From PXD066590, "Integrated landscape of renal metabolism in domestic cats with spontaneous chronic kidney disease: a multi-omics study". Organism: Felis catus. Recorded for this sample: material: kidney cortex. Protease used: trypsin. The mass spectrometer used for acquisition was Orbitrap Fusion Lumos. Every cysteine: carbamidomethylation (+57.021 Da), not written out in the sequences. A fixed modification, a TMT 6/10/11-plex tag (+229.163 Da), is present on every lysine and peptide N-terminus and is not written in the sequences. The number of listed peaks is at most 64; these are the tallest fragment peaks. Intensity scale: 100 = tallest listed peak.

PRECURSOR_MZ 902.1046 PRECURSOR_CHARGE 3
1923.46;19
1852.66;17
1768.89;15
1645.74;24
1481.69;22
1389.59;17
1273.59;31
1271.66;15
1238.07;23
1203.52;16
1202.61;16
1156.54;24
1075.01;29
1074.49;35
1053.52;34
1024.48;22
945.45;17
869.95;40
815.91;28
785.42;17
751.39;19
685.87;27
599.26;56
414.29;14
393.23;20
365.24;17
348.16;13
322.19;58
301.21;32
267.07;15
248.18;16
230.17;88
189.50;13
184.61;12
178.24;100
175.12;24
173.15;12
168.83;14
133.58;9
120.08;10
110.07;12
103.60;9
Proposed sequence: YYTSASGDEMVSLKDYCTR [firm]
Modifications: only the fixed ones; Formula: C111[13C]8H184N26[15N]2O39S2; Error: -0.2 ppm; Intensity explained: 45%; Bond coverage: 10 of 18; Protein match: Heat shock protein 90 alpha family class A member 1 (HSP90AA1, A0ABI7XXT9); Position in protein: 521-539; Precursor neutral mass: 2703.292 Da; Residues whose order the peaks leave open: S4-A5, S6-D8, S12-D15, Y16-T18
What each peak is:
175.12 y1
599.26 y4
1271.66 y8
685.87 y9 2+
751.39 y10 2+
815.91 y11 2+
945.45 y14 2+
1024.48 y16 2+
1075.01 y17 2+
1156.54 y18 2+
393.23 b1
1074.49 b8
1203.52 b9
1053.52 b15 2+
365.24 a1
230.17 whole tag